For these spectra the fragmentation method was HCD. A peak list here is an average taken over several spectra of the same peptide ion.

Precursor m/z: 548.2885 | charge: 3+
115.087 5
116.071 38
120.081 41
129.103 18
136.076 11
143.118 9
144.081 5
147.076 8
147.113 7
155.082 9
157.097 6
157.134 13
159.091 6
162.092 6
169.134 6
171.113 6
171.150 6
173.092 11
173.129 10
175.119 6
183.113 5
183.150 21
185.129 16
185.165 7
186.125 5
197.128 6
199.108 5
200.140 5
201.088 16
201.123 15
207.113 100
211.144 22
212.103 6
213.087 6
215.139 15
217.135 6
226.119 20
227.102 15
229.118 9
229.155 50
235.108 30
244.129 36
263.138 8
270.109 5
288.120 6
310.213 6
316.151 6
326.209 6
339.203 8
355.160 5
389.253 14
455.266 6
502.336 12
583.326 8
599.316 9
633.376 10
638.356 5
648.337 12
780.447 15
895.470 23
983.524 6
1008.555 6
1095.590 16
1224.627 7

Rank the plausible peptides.
SFIAESLDFMLGGKK [secure]

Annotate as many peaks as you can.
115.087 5 ?
116.071 38 ?
120.081 41 imm(F)
129.103 18 y1-H2O
136.076 11 ?
143.118 9 ?
144.081 5 ?
147.076 8 ?
147.113 7 y1
155.082 9 ?
157.097 6 ?
157.134 13 ?
159.091 6 ?
162.092 6 ?
169.134 6 ?
171.113 6 ?
171.150 6 ?
173.092 11 ?
173.129 10 ?
175.119 6 ?
183.113 5 ?
183.150 21 ?
185.129 16 ?
185.165 7 ?
186.125 5 ?
197.128 6 ?
199.108 5 ?
200.140 5 ?
201.088 16 ?
201.123 15 ?
207.113 100 a2
211.144 22 ?
212.103 6 ?
213.087 6 ?
215.139 15 ?
217.135 6 ?
226.119 20 ?
227.102 15 ?
229.118 9 ?
229.155 50 ?
235.108 30 b2
244.129 36 ?
263.138 8 ?
270.109 5 internal-AES-H2O
288.120 6 internal-AES
310.213 6 ?
316.151 6 internal-SLD
326.209 6 ?
339.203 8 ?
355.160 5 ?
389.253 14 y4
455.266 6 ?
502.336 12 y5
583.326 8 ?
599.316 9 ?
633.376 10 y6
638.356 5 ?
648.337 12 y12²⁺
780.447 15 y7
895.470 23 y8
983.524 6 ?
1008.555 6 y9
1095.590 16 y10
1224.627 7 y11

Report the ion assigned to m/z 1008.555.
mz=1008.555; ion=y9; description=the last 9 residues (LDFMLGGKK), charge 1+

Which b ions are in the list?
b2.

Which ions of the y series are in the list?
y1, y4, y5, y6, y7, y8, y9, y10, y11 and y12.

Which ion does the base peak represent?
m/z: 207.113 | Ion: a2 | Description: the first 2 residues (SF), charge 1+, minus CO